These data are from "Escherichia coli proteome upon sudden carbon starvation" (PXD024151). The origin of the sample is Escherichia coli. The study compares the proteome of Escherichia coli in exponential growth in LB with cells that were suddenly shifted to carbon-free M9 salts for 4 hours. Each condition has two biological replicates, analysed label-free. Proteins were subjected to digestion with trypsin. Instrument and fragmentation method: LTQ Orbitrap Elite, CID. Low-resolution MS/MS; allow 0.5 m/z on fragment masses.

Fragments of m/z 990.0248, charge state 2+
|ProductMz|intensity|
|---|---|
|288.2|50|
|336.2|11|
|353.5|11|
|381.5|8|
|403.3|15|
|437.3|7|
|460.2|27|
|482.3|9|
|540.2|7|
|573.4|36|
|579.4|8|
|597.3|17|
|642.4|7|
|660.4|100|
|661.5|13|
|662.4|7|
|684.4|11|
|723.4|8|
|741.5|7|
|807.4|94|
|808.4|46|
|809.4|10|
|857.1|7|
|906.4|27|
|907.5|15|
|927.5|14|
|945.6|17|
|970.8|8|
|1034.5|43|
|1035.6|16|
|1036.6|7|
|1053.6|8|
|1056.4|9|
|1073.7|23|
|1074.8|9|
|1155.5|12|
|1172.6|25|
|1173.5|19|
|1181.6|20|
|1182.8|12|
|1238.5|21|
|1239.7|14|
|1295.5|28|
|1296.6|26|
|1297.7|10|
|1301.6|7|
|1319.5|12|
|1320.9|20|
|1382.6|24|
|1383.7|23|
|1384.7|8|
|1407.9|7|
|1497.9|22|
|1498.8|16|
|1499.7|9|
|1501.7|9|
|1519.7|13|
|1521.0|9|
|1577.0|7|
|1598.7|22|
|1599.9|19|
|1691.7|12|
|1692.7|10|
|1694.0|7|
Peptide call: GPILTDSGGFQVFSLGDIR
Match confidence: 99%
Next best: none close
Precursor error: +9.6 ppm | Explained intensity: 86% | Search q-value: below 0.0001 | Protein's organism: Escherichia coli | Residues the ladder does not order: G1-L4, I18-R19
Identified fragments:
ion	m/z
y2+	288.2
y3+	403.3
y4+	460.2
y5+	573.4
y6+	660.4
y7+	807.4
y8+	906.4
y9+	1034.5
y10+	1181.6
y11+	1238.5
y12+	1295.5
y13+	1382.6
y14+	1497.9
y15+	1598.7
b4+	381.5
b5+	482.3
b6+	597.3
b7+	684.4
b8+	741.5
b10+	945.6
b11+	1073.7
b12+	1172.6
b13+	1319.5
b15+	1519.7
b16+	1577.0
b17+	1691.7
y6-H2O+	642.4
b6-H2O+	579.4
b8-H2O+	723.4
b10-H2O+	927.5
b11-NH3+	1056.4
b12-NH3+	1155.5
b13-H2O+	1301.6
b15-H2O+	1501.7
y6+ 13C	661.5
y7+ 13C	808.4
y8+ 13C	907.5
y9+ 13C	1035.6
b11+ 13C	1074.8
b12+ 13C	1173.5
y11+ 13C	1239.7
y12+ 13C	1296.6
y13+ 13C	1383.7
y14+ 13C	1498.8
y15+ 13C	1599.9
b17+ 13C	1692.7